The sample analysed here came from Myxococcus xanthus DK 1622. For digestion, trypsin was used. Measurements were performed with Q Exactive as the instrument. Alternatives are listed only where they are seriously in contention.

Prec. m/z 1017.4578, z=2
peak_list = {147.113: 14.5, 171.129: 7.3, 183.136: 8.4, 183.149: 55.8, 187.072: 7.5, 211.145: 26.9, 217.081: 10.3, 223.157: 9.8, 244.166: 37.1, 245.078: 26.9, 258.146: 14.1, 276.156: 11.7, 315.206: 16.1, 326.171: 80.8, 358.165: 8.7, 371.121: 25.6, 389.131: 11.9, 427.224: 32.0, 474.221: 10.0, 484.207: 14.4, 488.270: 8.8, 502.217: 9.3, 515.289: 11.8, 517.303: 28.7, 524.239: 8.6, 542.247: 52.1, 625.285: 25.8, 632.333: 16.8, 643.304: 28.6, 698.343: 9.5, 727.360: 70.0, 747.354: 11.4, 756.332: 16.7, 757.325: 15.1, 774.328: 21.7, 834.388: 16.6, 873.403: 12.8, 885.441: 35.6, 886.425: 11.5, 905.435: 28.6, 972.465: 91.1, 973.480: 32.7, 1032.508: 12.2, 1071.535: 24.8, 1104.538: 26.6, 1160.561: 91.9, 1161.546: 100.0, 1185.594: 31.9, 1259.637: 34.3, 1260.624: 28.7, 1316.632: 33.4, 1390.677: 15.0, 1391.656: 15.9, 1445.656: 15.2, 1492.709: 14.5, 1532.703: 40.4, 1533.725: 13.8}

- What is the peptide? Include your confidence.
  DESGLSEMNVSGTPDAEAPK (strong)

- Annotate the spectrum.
  147.113: y1, 217.081: a2, 244.166: y2, 245.078: b2, 258.146: int. SGL, 315.206: y3, 371.121: b4-H2O, 389.131: b4, 427.224: y4-NH3, 474.221: a5, 484.207: b5-H2O, 502.217: b5, 515.289: y5, 727.360: y7, 885.441: y9, 886.425: y18-H2O++, 972.465: y10, 1071.535: y11, 1185.594: y12, 1316.632: y13, 1445.656: y14, 1532.703: y15

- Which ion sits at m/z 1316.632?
  It is y13 at m/z 1316.632: the last 13 residues (MNVSGTPDAEAPK), charge 1+.

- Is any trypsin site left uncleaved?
  The peptide contains none.

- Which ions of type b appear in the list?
  b2, b4 and b5.